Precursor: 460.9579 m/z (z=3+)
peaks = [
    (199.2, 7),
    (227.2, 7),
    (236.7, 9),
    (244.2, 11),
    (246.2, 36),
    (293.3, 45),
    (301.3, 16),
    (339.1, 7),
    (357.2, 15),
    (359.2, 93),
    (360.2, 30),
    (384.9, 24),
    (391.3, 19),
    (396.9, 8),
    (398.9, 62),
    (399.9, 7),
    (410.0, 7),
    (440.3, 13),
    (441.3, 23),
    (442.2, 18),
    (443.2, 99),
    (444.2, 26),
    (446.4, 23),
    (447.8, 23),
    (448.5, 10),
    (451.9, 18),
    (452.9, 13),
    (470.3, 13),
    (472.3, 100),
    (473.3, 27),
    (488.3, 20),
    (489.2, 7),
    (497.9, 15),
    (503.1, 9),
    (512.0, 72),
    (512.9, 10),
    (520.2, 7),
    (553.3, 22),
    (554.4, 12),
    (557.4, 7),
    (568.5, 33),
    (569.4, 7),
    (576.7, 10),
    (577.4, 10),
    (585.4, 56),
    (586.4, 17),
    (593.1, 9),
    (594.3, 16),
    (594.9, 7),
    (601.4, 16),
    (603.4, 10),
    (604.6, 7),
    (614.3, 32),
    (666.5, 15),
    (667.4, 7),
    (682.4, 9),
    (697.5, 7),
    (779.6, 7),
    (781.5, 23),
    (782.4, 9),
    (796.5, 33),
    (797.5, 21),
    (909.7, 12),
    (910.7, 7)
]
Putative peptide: LDKPVSGVLLLAR [confident]
Modified residues: none | Formula: C63H113N17O17 | Backbone bonds with an ion: 7 of 12 | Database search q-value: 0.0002 | Source protein: Pseudouridine synthase RsuA/RluA-like domain-containing protein (CHLRE_17g702400v5, A8IQ91) | Protein's organism: Chlamydomonas reinhardtii | Observed mass: 1379.852 Da
Matched peaks: 236.7 [y4^2+]; 246.2 [y2]; 293.3 [y5^2+]; 357.2 [b3]; 359.2 [y3]; 360.2 [y3 isotope]; 398.9 [b8^2+]; 446.4 [b9-H2O^2+]; 472.3 [y4]; 473.3 [y4 isotope]; 512.0 [b10^2+]; 553.3 [b5]; 568.5 [b11^2+]; 585.4 [y5]; 586.4 [y5 isotope]; 594.9 [b12-H2O^2+]; 697.5 [b7]; 796.5 [b8]; 797.5 [b8 isotope]; 909.7 [b9 or y9-H2O]

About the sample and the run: The analysed material came from Chlamydomonas reinhardtii. Sample details: run type: fraction series; strain: UTEX 2337 (cell wall-less); material: whole cells; extract: nuclear extract (CelLytic PN kit); method: size exclusion fractionation (BioSep-SEC-s4000), Orbitrap Fusion; fraction: 27. The digestion used trypsin. Fragments were measured at unit resolution, so match them within 0.5 m/z.